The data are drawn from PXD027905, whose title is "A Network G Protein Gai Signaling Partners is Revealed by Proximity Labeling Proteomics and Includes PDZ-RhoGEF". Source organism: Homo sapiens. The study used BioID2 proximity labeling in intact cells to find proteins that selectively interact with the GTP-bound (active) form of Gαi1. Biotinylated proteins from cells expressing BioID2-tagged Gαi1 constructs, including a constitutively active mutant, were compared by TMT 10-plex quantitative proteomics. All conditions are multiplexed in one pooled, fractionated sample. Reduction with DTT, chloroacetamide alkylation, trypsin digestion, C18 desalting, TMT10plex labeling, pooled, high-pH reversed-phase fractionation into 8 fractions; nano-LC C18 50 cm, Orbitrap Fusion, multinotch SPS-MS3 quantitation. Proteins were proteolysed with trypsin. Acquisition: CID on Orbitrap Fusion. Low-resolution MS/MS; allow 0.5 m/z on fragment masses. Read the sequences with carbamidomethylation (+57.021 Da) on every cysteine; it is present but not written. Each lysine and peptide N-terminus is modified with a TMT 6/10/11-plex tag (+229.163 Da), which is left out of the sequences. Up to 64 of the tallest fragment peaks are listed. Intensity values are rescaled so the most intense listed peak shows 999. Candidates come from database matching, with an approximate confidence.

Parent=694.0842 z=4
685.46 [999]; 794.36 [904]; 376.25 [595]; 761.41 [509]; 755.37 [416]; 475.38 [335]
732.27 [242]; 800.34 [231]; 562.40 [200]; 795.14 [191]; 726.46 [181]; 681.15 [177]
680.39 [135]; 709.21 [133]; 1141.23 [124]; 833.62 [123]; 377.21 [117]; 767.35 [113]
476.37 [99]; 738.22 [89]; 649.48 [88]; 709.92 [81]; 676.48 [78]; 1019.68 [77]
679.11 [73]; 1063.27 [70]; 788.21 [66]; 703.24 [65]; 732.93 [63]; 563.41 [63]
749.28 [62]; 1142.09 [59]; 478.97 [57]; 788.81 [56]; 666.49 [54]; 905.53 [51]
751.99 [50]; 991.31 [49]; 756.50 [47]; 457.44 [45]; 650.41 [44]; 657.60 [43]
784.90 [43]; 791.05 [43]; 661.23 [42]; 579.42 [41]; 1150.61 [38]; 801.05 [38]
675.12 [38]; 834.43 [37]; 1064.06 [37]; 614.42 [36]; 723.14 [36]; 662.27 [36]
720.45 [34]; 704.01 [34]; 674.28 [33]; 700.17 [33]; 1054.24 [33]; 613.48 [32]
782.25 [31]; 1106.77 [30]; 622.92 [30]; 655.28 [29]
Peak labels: 376.25: y1; 475.38: y2; 562.40: y3; 649.48: y4; 726.46: y24+++; 655.28: b5; 751.99: b16++; 833.62: b17++; 905.53: b19++; 1019.68: b23++; 680.39: b23+++; 709.21: b24+++; 738.22: b25+++; 767.35: b26+++; 1141.23: b26-H2O++; 377.21: y1 13C; 476.37: y2 13C; 563.41: y3 13C; 650.41: y4 13C
Sequences that fit:
* HSSGGGSR[Deamidated]GGSSSGGGYGSGGGGSSSVK, probability 45%
Precursor neutral mass: 2772.308 Da